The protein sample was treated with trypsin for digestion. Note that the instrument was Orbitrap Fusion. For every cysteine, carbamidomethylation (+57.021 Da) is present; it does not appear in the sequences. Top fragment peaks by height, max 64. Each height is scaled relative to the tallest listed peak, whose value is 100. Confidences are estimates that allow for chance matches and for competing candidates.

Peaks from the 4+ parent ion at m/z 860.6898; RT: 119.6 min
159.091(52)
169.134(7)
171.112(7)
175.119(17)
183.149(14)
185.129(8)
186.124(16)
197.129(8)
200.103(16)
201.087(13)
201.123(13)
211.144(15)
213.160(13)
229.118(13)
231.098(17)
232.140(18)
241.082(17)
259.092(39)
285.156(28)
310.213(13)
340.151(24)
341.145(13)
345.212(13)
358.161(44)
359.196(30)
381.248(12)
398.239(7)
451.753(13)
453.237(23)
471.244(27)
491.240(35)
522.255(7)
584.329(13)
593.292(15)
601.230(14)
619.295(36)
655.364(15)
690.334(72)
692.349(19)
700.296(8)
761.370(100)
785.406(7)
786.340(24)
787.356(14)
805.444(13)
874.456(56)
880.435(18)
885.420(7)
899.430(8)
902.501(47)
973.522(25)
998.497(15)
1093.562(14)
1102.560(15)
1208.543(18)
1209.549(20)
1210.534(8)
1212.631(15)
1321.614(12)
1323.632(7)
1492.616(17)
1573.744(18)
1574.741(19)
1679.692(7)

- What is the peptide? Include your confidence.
  - EEVLLAESQEQAQLIGKPDQMEVIAAQMQGR [probable, 90%]

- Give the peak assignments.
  {"y1": 175.119, "y2": 232.140, "y4": 491.240, "y5": 619.295, "y6": 690.334, "y7": 761.370, "y8": 874.456, "y9": 973.522, "y10": 1102.560, "y14": 1573.744, "b2": 259.092, "b3": 358.161, "b4": 471.244, "b5": 584.329, "b6": 655.364, "b2-H2O": 241.082, "b3-H2O": 340.151, "b4-H2O": 453.237, "a2": 231.098, "internal-IG": 171.112, "internal-LA": 185.129, "internal-GK": 186.124, "internal-QA": 200.103, "internal-AE": 201.087, "internal-EV-CO": 201.123, "internal-VL": 213.160, "internal-EV": 229.118, "internal-PDQ": 341.145, "internal-PDQME": 601.230, "internal-PDQMEV": 700.296, "y14 iso1": 1574.741}

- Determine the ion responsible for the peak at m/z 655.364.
  Peak at m/z 655.364, assigned b6: the first 6 residues (EEVLLA), charge 1+.

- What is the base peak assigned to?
  What appears at m/z 761.370 is y7, namely the last 7 residues (AAQMQGR), charge 1+.

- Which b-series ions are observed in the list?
  b2, b3, b4, b5 and b6.

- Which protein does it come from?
  Enoyl-CoA hydratase/isomerase family protein (SPO3025, Q5LP27, Ruegeria pomeroyi), residues 225 to 255.